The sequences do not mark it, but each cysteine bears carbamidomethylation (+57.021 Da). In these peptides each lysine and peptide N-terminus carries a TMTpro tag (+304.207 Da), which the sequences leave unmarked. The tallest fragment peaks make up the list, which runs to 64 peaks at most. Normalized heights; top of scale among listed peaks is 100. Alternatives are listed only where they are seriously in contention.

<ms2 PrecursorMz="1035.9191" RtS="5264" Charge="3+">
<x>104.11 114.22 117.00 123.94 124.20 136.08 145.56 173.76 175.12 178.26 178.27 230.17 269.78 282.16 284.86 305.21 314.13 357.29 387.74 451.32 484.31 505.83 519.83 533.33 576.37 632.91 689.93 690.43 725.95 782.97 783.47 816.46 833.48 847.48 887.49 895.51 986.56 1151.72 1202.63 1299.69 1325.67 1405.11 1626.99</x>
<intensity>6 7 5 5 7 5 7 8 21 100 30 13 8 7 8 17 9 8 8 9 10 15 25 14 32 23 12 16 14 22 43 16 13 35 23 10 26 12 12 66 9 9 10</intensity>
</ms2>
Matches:
1) EKTALINADELPTDVASGEALLAR	secure, 99%
Calculated monoisotopic mass: 3104.7214 Da; Precursor mass error: +4.5 ppm; Bonds covered: 13 of 23; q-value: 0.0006; From protein: Spectrin alpha chain, erythrocytic 1 (Spta1, P08032); Residues: 386-409; Protein's organism: Mus musculus; Neutral mass: 3104.735 Da; Order not shown by the fragments: E1-T3, A8-D9, T13-D14, S17-A23
What each peak is:
- y1, 175.12
- intact tag, 305.21
- PTD internal, 314.13
- b3^2, 484.31
- b4^2, 519.83
- b5^2, 576.37
- b6^2, 632.91
- b7^2, 689.93
- b7^2 iso1, 690.43
- b9^2, 782.97
- y8, 816.46
- b10^2, 847.48
- y9, 887.49
- b11-NH3^2, 895.51
- y10, 986.56
- y12, 1202.63
- y13, 1299.69

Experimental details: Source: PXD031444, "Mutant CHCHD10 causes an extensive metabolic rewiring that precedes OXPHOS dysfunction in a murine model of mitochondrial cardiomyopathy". The specimen is from Mus musculus. Sample details: material: heart. The enzyme used for digestion was trypsin. Mass spectrometer Orbitrap Fusion Lumos, fragmentation HCD.